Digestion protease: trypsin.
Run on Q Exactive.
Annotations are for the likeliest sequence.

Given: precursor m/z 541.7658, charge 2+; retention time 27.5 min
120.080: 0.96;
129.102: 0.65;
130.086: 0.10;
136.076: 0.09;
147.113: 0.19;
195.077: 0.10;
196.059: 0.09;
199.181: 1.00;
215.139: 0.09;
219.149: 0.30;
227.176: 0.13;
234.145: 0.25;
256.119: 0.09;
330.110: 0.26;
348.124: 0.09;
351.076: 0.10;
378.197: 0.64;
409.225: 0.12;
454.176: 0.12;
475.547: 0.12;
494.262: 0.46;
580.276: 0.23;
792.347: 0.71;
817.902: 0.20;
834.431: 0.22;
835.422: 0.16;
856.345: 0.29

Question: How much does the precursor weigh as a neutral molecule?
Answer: 1081.517 Da; that is (m/z − 1.00728) times 2.

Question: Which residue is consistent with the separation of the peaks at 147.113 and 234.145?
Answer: A residue mass of 87.032, that of serine (S), matches the observed gap of 87.032.

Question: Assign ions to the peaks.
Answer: 129.102 y1-18; 130.086 y1-17; 147.113 y1; 199.181 a2; 227.176 b2; 234.145 y2; 330.110 internal EM[Oxidation]A-18; 348.124 internal EM[Oxidation]A; 378.197 y4; 580.276 y6

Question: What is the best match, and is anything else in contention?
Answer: LIEM[Oxidation]AMSGSK
Est. probability: 0.98
Competing matches: none in contention

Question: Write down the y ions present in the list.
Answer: y1, y2, y4 and y6.

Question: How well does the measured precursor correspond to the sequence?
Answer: Theoretical m/z 541.7647; mass error +2.1 ppm.

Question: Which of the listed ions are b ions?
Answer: b2.

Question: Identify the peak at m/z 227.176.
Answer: The peak at m/z 227.176 belongs to b2, i.e. the first 2 residues (LI), charge 1+.